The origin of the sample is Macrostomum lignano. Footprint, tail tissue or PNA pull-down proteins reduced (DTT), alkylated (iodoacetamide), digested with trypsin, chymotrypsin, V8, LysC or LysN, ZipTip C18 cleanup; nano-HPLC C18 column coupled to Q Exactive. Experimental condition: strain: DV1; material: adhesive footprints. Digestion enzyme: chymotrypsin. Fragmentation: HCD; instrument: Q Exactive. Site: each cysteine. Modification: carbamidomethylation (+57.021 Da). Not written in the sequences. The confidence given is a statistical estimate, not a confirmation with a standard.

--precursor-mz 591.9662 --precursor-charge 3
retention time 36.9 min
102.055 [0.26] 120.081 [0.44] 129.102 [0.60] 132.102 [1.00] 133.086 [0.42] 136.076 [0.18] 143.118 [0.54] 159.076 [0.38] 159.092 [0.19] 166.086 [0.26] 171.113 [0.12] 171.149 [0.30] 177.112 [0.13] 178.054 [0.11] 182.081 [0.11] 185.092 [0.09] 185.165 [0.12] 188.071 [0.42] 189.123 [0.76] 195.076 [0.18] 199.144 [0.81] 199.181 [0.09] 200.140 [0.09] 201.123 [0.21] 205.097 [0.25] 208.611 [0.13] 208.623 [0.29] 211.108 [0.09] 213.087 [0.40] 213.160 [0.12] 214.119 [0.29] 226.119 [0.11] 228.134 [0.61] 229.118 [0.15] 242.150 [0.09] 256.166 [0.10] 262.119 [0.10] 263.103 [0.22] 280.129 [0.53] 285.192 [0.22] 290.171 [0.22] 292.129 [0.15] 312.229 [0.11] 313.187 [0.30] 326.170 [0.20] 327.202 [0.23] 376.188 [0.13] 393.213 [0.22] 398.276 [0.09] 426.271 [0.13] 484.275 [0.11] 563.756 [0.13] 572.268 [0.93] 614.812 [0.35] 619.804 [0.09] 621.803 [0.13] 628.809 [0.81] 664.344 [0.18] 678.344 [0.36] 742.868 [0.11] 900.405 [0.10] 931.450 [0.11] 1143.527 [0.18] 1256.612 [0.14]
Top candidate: KDSTDRDLPDLVETGL (firm, 99%)
PTMs: none
Formula: C74H124N20O30
Monoisotopic mass: 1772.8792 Da
Precursor mass error: -1.4 ppm
Explained intensity: 34%
Bonds covered: 8 of 15
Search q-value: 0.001
Precursor neutral mass: 1772.877 Da
Stretches of unproven order: K1-S3, T4-L8, P9-D10
What each peak is:
102.055 [0.26] [immonium E] 120.081 [0.44] [none] 129.102 [0.60] [none] 132.102 [1.00] [y(1)] 133.086 [0.42] [none] 136.076 [0.18] [none] 143.118 [0.54] [none] 159.076 [0.38] [none] 159.092 [0.19] [none] 166.086 [0.26] [b(3) 2+] 171.113 [0.12] [y(2)-H2O] 171.149 [0.30] [none] 177.112 [0.13] [none] 178.054 [0.11] [none] 182.081 [0.11] [none] 185.092 [0.09] [none] 185.165 [0.12] [none] 188.071 [0.42] [none] 189.123 [0.76] [y(2)] 195.076 [0.18] [none] 199.144 [0.81] [none] 199.181 [0.09] [none] 200.140 [0.09] [none] 201.123 [0.21] [none] 205.097 [0.25] [none] 208.611 [0.13] [none] 208.623 [0.29] [none] 211.108 [0.09] [none] 213.087 [0.40] [none] 213.160 [0.12] [none] 214.119 [0.29] [none] 226.119 [0.11] [b(2)-H2O] 228.134 [0.61] [none] 229.118 [0.15] [none] 242.150 [0.09] [none] 256.166 [0.10] [none] 262.119 [0.10] [none] 263.103 [0.22] [none] 280.129 [0.53] [none] 285.192 [0.22] [none] 290.171 [0.22] [y(3)] 292.129 [0.15] [none] 312.229 [0.11] [none] 313.187 [0.30] [none] 326.170 [0.20] [internal DLP] 327.202 [0.23] [none] 376.188 [0.13] [none] 393.213 [0.22] [none] 398.276 [0.09] [none] 426.271 [0.13] [none] 484.275 [0.11] [none] 563.756 [0.13] [b(10)-NH3 2+] 572.268 [0.93] [b(10) 2+] 614.812 [0.35] [none] 619.804 [0.09] [b(11)-H2O 2+] 621.803 [0.13] [none] 628.809 [0.81] [b(11) 2+] 664.344 [0.18] [none] 678.344 [0.36] [b(12) 2+] 742.868 [0.11] [b(13) 2+] 900.405 [0.10] [none] 931.450 [0.11] [b(8)] 1143.527 [0.18] [b(10)] 1256.612 [0.14] [b(11)]